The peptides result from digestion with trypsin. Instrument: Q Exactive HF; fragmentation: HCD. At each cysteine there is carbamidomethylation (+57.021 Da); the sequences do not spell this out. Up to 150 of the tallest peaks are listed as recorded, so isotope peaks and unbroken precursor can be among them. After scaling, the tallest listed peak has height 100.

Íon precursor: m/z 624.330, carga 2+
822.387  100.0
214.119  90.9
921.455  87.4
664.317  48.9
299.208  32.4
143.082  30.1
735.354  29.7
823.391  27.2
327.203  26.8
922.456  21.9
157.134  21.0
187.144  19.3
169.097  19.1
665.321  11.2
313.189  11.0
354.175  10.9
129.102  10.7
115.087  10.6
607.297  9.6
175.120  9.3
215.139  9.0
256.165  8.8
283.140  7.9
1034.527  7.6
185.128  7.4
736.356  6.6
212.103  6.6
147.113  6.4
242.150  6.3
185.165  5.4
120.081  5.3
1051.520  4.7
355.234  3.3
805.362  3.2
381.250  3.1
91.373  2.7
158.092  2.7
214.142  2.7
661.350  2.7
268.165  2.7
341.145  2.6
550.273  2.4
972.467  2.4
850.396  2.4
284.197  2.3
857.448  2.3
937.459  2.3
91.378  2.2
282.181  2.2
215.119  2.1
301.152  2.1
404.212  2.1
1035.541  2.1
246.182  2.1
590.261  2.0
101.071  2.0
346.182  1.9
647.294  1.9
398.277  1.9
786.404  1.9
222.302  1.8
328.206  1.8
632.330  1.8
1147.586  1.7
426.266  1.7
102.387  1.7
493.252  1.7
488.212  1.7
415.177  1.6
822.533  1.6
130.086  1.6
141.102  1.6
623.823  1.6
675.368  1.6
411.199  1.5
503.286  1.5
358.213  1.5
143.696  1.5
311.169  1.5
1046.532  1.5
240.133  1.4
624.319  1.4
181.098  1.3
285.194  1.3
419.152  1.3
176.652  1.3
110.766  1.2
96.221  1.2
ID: AAAIVSAGGGFGGGR, probability 99%
Modified residues: none
Calculated mass: 1246.6418 Da
Explained intensity: 74%
Backbone bonds with an ion: 11 of 14
Precursor neutral mass: 1246.645 Da
Residues whose order the peaks leave open: none
Identified fragments: a2 at 115.087, imm F at 120.081, b2 at 143.082, AI-28 internal at 157.134, y1-17 at 158.092, y1 at 175.120, AI internal at 185.128, b3 at 214.119, AAI internal at 256.165, AIV internal at 284.197, a4 at 299.208, b4 at 327.203, b4 M+1 at 328.206, y4 at 346.182, AAIV internal at 355.234, y5 at 493.252, y6 at 550.273, y7 at 607.297, y8-17 at 647.294, y8 at 664.317, y8 M+1 at 665.321, y9 at 735.354, y9 M+1 at 736.356, y10-17 at 805.362, y10 at 822.387, y10 M+1 at 823.391, y11 at 921.455, y11 M+1 at 922.456